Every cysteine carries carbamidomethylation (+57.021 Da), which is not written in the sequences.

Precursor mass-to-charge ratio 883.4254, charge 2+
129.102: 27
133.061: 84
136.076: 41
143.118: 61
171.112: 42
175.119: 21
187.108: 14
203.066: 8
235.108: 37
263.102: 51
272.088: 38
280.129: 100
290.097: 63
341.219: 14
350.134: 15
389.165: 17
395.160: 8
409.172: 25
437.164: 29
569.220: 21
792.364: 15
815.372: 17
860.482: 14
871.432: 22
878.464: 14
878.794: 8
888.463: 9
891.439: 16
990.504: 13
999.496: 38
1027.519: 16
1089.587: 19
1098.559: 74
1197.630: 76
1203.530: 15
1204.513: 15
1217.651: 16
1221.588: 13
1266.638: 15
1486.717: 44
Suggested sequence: GILGYTEHQVVSSDFN
P(correct): 0.99
Mods: none; Mass error: +2.5 ppm; Cleavages seen: 9 of 15; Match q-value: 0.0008; Protein match: Glyceraldehyde-3-phosphate dehydrogenase (GAPDH, P04406); Position in protein: 272-287; Taxon: Homo sapiens; Observed mass: 1764.836 Da; Termini: one end was not made by the enzyme; Residues whose order the peaks leave open: G1-I2, L3-G4, Y5-H8
Labelled peaks: 280.129: y2, 133.061: y1, 1197.630: b11, 1098.559: b10, 290.097: internal-SSD, 143.118: a2, 263.102: y2-NH3, 1486.717: b14, 171.112: b2, 136.076: immonium Y, 999.496: b9, 272.088: internal-SSD-H2O, 437.164: internal-SSDF, 871.432: b8, 569.220: y5, 389.165: internal-VSSD, 350.134: internal-SDF, 1266.638: b12-H2O, 187.108: internal-VS, 341.219: b4, 203.066: internal-SD, 395.160: y3

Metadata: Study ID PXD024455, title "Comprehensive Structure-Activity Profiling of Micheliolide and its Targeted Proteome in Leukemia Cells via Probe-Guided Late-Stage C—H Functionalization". Taxonomy: Homo sapiens. The sample was digested using trypsin. Data were collected with HCD fragmentation on Q Exactive Plus.